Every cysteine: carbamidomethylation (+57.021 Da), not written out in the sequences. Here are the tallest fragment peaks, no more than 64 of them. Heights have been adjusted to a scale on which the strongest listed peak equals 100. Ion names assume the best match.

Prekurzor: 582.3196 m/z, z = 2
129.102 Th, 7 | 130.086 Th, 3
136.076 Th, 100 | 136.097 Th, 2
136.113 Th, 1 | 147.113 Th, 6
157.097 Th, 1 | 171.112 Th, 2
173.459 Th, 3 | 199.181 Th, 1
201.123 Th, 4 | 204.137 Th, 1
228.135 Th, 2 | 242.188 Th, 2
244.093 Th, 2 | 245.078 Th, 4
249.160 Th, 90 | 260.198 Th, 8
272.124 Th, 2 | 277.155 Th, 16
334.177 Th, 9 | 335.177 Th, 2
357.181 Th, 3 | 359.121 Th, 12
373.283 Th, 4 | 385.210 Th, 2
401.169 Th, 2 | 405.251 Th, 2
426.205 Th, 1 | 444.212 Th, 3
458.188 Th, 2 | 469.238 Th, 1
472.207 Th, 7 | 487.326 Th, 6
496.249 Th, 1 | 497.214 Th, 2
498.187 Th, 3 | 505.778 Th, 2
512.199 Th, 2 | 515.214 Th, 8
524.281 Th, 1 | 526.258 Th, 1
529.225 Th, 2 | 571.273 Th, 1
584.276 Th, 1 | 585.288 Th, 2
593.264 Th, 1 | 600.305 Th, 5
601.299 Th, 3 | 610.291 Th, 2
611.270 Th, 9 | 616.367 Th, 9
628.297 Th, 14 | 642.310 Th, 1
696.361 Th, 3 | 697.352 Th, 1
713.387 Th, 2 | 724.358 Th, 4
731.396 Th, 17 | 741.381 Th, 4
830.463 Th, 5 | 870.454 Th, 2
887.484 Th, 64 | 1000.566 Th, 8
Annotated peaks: y1-H2O (129.102) | y1-NH3 (130.086) | Imm-Y (136.076) | y1 (147.113) | internal-GV (157.097) | internal-LG (171.112) | internal-NI (228.135) | y2-H2O (242.188) | internal-EN (244.093) | internal-DE (245.078) | a2 (249.160) | y2 (260.198) | internal-GVD (272.124) | b2 (277.155) | b3 (334.177) | internal-DEN (359.121) | y3 (373.283) | internal-LGVD (385.210) | internal-GVDE (401.169) | internal-VDEN (458.188) | internal-DENI (472.207) | y4 (487.326) | y5 (616.367) | y6-H2O (713.387) | y6 (731.396) | y7 (830.463) | y8-NH3 (870.454) | y8 (887.484) | y9 (1000.566)
Shortlist:
#1 YLGVDENIIK: very high, 99%
Modifications: none
Molecular formula: C53H86N12O17
Precursor mass error: +1.1 ppm
Share of listed intensity explained: 80%
Source protein: Dihydrofolate synthase/folylpolyglutamate synthase (folC, D5RA58)
Location: 266-275
Stretches of unproven order: none

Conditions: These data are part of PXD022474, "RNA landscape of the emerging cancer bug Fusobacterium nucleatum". In terms of species, the sample is from Fusobacterium nucleatum subsp. nucleatum ATCC 23726. Sample conditions: strain: ATCC 23726. The proteins underwent trypsin digestion. MS instrument: Orbitrap Fusion | fragmentation: HCD.